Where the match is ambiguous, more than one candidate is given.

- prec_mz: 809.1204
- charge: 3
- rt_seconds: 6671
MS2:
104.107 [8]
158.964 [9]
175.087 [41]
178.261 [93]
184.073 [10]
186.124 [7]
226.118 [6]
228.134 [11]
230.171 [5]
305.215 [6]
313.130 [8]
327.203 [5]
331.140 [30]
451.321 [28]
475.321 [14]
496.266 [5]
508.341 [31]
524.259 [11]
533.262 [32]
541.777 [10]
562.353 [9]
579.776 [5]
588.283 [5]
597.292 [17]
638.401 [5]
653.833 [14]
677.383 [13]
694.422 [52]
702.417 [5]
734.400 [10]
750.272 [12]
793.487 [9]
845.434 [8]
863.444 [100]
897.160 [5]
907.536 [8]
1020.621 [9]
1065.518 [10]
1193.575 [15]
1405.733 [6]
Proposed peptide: (tmtpro)-GLSDGEW(ox)QLVLNVWGK(tmtpro)
Confidence in the match: 90%
Runners-up: none close
Mods: a TMTpro tag on the N-terminus, oxidation on W7 and a TMTpro tag on K16
Molecular formula: C99[13C]14H175N23[15N]4O31
Calculated monoisotopic mass: 2424.3298 Da
Backbone bonds with an ion: 13 of 15
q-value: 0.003
Species: Mus musculus
Ion assignments:
451.321 → y1
508.341 → y2
694.422 → y3
793.487 → y4
907.536 → y5
1020.621 → y6
475.321 → b2
562.353 → b3
677.383 → b4
734.400 → b5
863.444 → b6
1065.518 → b7
1193.575 → b8
1405.733 → b10
845.434 → b6-H2O
228.134 → int. LN
327.203 → int. VLN
331.140 → int. W(ox)Q
305.215 → tag ion

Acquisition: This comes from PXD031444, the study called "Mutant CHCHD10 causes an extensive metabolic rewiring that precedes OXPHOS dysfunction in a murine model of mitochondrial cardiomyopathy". The material is from Mus musculus. Recorded for this sample: material: heart. Digestion: trypsin. Instrument used: Orbitrap Fusion Lumos. Fragmentation used: HCD.